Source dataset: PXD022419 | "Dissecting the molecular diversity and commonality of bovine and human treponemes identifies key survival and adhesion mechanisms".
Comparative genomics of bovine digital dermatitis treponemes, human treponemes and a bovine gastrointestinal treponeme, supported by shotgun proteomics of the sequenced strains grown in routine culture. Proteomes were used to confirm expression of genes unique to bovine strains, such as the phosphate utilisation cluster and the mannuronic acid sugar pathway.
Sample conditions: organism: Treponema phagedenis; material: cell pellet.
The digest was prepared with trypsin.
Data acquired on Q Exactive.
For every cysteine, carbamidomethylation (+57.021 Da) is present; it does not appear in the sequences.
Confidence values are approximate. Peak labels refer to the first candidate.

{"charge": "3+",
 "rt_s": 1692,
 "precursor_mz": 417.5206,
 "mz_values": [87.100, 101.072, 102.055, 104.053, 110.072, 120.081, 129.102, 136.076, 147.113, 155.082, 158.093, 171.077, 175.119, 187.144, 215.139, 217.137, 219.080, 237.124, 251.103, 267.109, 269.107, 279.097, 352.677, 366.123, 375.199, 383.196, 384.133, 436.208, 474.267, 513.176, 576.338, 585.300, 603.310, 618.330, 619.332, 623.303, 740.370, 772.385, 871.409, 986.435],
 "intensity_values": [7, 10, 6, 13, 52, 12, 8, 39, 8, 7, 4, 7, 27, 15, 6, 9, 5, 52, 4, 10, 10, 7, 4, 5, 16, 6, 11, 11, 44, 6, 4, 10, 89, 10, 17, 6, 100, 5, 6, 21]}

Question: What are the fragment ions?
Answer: 175.119 (y1 +R); 375.199 (y3 +AE); 474.267 (y4 +V); 603.310 (y5 +E); 740.370 (y6 +H); 871.409 (y7 +M); 436.208 (y7++); 986.435 (y8 +D); 158.093 (y1-NH3); 585.300 (y5-H2O); 237.124 (a2); 251.103 (int. YD-CO); 267.109 (int. HE); 269.107 (int. MH); 279.097 (int. YD); 384.133 (int. DMH); 513.176 (int. DMHE); 102.055 (immonium E); 104.053 (immonium M); 110.072 (immonium H); 136.076 (immonium Y)

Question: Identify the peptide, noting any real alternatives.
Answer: TYDMHEVAER
Match confidence: 99%

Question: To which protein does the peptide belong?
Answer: Bifunctional (P)ppGpp synthetase/guanosine-3',5'-bis(Diphosphate) 3'-pyrophosphohydrolase (FUT82_13600, A0AAE6IV81, Treponema phagedenis), residues 331 to 340 (shared; other genes: 1).